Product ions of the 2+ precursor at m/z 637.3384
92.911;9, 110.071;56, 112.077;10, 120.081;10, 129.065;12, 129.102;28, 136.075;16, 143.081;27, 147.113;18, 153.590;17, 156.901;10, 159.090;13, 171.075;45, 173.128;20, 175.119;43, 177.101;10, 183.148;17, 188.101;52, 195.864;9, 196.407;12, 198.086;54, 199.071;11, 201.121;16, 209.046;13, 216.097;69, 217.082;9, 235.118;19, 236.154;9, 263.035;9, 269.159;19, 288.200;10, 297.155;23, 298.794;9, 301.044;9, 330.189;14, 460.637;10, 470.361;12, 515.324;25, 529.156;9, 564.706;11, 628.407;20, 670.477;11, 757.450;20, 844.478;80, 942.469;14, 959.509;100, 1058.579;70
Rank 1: NTVDSEIQVIR (almost certain)
Mass error: -4.0 ppm
Intensity explained: 57%
Species: Nitrospira moscoviensis
Observed mass: 1272.662 Da
Order not shown by the fragments: N1-T2, Q8-V9
Fragment ions:
173.13,internal-TV-CO
175.12,y_1
188.10,a_2
198.09,b_2-H2O
199.07,b_2-NH3
201.12,internal-TV
216.10,b_2
217.08,internal-SE
288.20,y_2
297.16,b_3-H2O
515.32,y_4
628.41,y_5
757.45,y_6
844.48,y_7
942.47,y_8-NH3
959.51,y_8
1058.58,y_9

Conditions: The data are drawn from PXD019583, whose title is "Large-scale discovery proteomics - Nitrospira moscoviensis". Biological source: Nitrospira moscoviensis. The proteins had been digested by trypsin. The peptides were measured on Q Exactive.